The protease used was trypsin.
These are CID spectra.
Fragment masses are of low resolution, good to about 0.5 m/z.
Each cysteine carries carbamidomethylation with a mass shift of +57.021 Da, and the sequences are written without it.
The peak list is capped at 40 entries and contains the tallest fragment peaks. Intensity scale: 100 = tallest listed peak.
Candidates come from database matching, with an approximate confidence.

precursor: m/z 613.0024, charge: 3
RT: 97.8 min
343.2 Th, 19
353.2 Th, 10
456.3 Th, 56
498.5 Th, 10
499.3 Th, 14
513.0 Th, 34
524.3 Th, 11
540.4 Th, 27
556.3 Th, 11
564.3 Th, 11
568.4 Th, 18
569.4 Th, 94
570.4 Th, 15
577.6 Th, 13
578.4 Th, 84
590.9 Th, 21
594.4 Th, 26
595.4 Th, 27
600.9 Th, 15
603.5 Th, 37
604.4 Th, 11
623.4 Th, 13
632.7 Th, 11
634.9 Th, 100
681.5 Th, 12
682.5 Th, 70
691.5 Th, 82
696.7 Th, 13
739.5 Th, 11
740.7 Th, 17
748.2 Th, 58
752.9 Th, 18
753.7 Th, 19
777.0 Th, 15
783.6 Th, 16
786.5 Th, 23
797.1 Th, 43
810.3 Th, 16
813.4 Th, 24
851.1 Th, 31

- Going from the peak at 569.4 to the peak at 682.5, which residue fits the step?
  The interval measures 113.1 and matches leucine or isoleucine (L/I), residue mass 113.1.

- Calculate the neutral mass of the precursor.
  The value is 1835.985 Da, the product of (m/z − 1.00728) and 3.

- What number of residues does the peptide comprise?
  16 residues in total.

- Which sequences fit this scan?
  * K[Label:13C(6)15N(2)]FGVHGENFMILLASR[Label:13C(6)15N(4)]: confident, 99%

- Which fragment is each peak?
  343.2 = y3, 456.3 = y4, 513.0 = b9(2+), 569.4 = y5, 570.4 = y5 isotope, 578.4 = b10(2+), 634.9 = b11(2+), 682.5 = y6, 691.5 = b12(2+), 748.2 = b13(2+), 783.6 = b14(2+), 813.4 = y7, 851.1 = y15(2+)

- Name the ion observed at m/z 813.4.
  For m/z 813.4, the assignment is y7: the last 7 residues (MILLASR), charge 1+.

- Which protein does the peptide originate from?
  Small ribosomal subunit protein uS4 (rpsD, A6QHQ3), residues 78 to 93.